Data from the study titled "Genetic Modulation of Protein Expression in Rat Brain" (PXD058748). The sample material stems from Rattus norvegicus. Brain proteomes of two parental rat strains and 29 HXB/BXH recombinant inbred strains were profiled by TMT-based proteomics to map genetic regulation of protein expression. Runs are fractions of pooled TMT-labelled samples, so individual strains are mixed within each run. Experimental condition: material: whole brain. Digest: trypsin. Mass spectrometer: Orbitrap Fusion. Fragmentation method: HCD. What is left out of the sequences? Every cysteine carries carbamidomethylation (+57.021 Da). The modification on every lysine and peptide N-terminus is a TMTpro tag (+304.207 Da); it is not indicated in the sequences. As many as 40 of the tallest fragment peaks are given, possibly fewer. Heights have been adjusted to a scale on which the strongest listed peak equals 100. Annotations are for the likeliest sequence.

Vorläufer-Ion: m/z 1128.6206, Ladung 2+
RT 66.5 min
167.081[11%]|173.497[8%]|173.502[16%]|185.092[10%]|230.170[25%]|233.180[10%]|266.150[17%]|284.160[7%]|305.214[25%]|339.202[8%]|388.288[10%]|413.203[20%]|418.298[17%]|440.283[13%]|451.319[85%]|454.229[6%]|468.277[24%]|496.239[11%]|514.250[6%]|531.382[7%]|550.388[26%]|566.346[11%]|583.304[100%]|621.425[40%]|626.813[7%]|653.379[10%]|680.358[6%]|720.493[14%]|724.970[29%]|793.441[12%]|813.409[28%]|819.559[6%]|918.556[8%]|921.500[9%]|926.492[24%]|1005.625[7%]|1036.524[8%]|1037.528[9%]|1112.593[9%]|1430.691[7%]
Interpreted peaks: 451.319 y1 +K; 550.388 y2 +V; 621.425 y3 +A; 720.493 y4 +V; 819.559 y5 +V; 1005.625 y7 +GE; 468.277 b1 +Y; 583.304 b2 +D; 680.358 b3 +P; 793.441 b4 +L; 921.500 b5 +Q; 1036.524 b6 +D; 440.283 a1; 339.202 int. PLQ; 454.229 int. DPLQ; 305.214 intact tag; 1037.528 b6 iso1
Hits:
- YDPLQDNTGEVVAVK	0.99
Elemental formula: C88[13C]14H164N20[15N]4O32
Monoisotopic mass: 2255.2295 Da
Bonds covered: 12 of 14
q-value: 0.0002
Taxon: Rattus norvegicus
Measured neutral mass: 2255.227 Da